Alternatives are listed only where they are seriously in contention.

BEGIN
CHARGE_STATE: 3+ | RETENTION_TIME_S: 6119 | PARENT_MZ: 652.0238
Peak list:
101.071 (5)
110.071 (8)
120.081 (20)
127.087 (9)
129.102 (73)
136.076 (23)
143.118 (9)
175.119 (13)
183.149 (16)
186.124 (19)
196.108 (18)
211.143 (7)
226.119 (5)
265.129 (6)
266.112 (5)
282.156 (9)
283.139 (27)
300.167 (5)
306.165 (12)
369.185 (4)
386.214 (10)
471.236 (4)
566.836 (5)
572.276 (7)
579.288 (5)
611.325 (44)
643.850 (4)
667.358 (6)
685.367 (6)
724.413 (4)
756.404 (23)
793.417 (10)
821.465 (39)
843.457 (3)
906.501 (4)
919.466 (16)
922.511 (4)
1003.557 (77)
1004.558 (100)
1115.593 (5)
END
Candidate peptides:
* IYH[Carbamidomethyl]TIAYLTPLPQPNR	0.40
* [Carbamidomethyl]-IYHTIAYLTPLPQPNR	0.35
* something unlisted	0.25
Precursor neutral mass: 1953.050 Da
Peak labels, assuming the first:
- 175.119: y1
- 386.214: y3
- 611.325: y5
- 306.165: y5^2+
- 724.413: y6
- 821.465: y7
- 922.511: y8
- 471.236: b3
- 572.276: b4
- 685.367: b5
- 756.404: b6
- 919.466: b7
- 369.185: y3-NH3
- 667.358: b5-H2O
- 1115.593: b9-H2O
- 101.071: Q immonium
- 110.071: H immonium
- 136.076: Y immonium

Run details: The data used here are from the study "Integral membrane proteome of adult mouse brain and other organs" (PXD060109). The sample material stems from Mus musculus. Recorded for this sample: genotype: wild type; material: bladder; extract: integral membrane fraction (carbonate-extracted); time: adult. The digest was prepared with trypsin.